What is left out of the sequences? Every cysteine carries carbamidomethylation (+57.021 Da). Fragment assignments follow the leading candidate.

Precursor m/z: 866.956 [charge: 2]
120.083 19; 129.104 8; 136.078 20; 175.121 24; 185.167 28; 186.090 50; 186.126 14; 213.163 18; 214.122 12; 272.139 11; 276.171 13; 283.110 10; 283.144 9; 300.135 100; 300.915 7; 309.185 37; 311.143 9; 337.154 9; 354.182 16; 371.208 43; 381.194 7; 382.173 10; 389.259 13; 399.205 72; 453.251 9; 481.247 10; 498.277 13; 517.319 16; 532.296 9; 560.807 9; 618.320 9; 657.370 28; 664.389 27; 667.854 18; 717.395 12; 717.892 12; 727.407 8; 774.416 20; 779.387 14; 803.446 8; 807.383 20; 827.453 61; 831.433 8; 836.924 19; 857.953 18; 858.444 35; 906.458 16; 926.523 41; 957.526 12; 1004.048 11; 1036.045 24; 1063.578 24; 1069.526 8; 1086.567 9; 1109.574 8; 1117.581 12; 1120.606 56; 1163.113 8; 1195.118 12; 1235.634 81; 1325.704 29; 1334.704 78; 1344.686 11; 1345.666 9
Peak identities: y_1 +R at 175.121, y_2 +T at 276.171, y_3 +L at 389.259, y_4 +Q at 517.319, y_5 +F at 664.389, y_6 +Y at 827.453, y_7 +V at 926.523, y_8 +H at 1063.578, y_8 2+ at 532.296, y_9 +G at 1120.606, y_9 2+ at 560.807, y_10 +D at 1235.634, y_10 2+ at 618.320, y_11 +V at 1334.704, y_11 2+ at 667.854, y_12 2+ +V at 717.395, y_13 2+ +N at 774.416, y_14 2+ +N at 831.433, b_2 +AN at 186.090, b_3 +N at 300.135, b_4 +V at 399.205, b_5 +V at 498.277, b_8 +DGH at 807.383, b_9 +V at 906.458, b_10 +Y at 1069.526, b_3-NH3 at 283.110, b_4-H2O at 381.194, b_4-NH3 at 382.173, b_5-NH3 at 481.247, a_3 at 272.139, a_4 at 371.208, a_8 at 779.387, precursor-H2O 2+ at 857.953, precursor-NH3 2+ at 858.444, internal-NV-CO at 186.126, internal-NV at 214.122, internal-YF at 311.143, immonium F at 120.083, immonium Y at 136.078, y_12 2+ iso1 at 717.892
What it could be: {"ANNVVDGHVYFQLTR": "almost certain"}
Calculated monoisotopic mass: 1731.8693 Da
Intensity explained: 75%
Bond coverage: 14 of 14
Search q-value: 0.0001
Protein match: D-alanine aminotransferase (dat, A0A1D2L7U6)
Protein positions: 79-93

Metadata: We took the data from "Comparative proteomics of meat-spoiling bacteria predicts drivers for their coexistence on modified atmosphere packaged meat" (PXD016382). Sample details: material: bacterial cells; medium: meat simulation medium; time: exponential growth phase. Digested with trypsin. The spectra come from Q Exactive HF-X, and fragmentation was by HCD.